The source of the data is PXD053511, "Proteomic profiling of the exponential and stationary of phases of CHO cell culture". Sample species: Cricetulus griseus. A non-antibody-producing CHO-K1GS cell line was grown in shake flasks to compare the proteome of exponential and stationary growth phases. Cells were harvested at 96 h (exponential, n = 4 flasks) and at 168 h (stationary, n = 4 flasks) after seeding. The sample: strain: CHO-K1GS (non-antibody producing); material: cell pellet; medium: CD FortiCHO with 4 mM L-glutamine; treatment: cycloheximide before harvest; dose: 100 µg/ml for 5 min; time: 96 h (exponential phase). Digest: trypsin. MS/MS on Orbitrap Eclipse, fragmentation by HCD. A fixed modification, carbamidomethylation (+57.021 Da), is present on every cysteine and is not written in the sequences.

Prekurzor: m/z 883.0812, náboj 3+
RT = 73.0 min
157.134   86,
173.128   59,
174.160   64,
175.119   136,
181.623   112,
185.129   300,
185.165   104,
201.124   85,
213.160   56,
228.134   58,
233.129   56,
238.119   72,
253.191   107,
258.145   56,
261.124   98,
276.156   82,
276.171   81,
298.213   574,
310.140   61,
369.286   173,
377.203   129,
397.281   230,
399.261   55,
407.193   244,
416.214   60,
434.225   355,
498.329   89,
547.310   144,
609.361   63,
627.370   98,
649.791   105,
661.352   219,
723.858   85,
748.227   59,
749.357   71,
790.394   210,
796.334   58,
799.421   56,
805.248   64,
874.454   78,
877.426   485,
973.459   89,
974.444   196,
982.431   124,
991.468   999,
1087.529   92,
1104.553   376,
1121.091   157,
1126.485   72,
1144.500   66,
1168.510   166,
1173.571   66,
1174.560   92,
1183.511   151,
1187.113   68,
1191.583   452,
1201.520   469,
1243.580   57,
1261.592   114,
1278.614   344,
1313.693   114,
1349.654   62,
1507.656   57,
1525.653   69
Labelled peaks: 157.13 a2; 173.13 int(VT-CO); 185.13 b2; 185.17 int(LV-CO); 201.12 int(VT); 213.16 int(LV); 228.13 int(LN); 258.15 y2-H2O; 276.16 y2; 298.21 b3; 369.29 a4; 377.20 y3; 397.28 b4; 416.21 y4-H2O; 434.23 y4; 498.33 b5; 547.31 y5; 609.36 b6-H2O; 627.37 b6; 661.35 y6; 723.86 y14 2+; 790.39 y7; 799.42 b8; 877.43 y8; 973.46 y9-H2O; 974.44 y9-NH3; 982.43 y19 2+; 991.47 y9; 1087.53 y10-NH3; 1104.55 y10; 1126.49 b11-H2O; 1144.50 b11; 1173.57 y11-H2O; 1174.56 y11-NH3; 1183.51 b12-H2O; 1191.58 y11; 1201.52 b12; 1261.59 y12-NH3; 1278.61 y12; 1349.65 y13; 1525.65 b16-H2O
Putative peptide: LALVTEGDDDDGPASSLNSENLGTEK (prob. 0.99)
Formula: C108H175N29O48; Matched intensity: 78%; Cleavages seen: 21 of 25; Precursor neutral mass: 2646.222 Da; Residues the ladder does not order: L1-A2, E25-K26